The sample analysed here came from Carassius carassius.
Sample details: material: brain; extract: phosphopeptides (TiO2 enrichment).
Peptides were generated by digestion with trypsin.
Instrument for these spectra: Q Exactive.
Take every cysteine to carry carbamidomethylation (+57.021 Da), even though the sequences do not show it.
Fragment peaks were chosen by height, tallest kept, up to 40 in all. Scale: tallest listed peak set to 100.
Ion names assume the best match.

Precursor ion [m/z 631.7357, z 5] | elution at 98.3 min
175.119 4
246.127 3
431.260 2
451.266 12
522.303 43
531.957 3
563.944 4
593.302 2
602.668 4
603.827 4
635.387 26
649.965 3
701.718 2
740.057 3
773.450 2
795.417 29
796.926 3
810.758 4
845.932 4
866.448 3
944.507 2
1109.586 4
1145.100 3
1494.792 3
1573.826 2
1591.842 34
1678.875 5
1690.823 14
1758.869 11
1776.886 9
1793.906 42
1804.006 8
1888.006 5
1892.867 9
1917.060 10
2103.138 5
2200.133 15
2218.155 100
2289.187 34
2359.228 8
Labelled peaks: y1 at 175.12; y3 at 451.27; y4 at 522.30; y5 at 635.39; y6 at 795.42; b11²⁺ at 603.83; b16 at 1804.01; b17 at 1917.06; b19 at 2103.14; b19³⁺ at 701.72; b20 at 2218.16; b20²⁺ at 1109.59; b20³⁺ at 740.06; b21 at 2289.19; b21²⁺ at 1145.10; b20-H2O at 2200.13
Match: N(+0.98)SKPVHTTILNPHIHLIGEDAACIAYIR
Assignment confidence: tentative, 45%
Lower-ranked matches: NSKPVHTTILN(+0.98)PHIHLIGEDAACIAYIR [tentative, 40%]
The fragments leave the site open.
Neutral mass: 3153.642 Da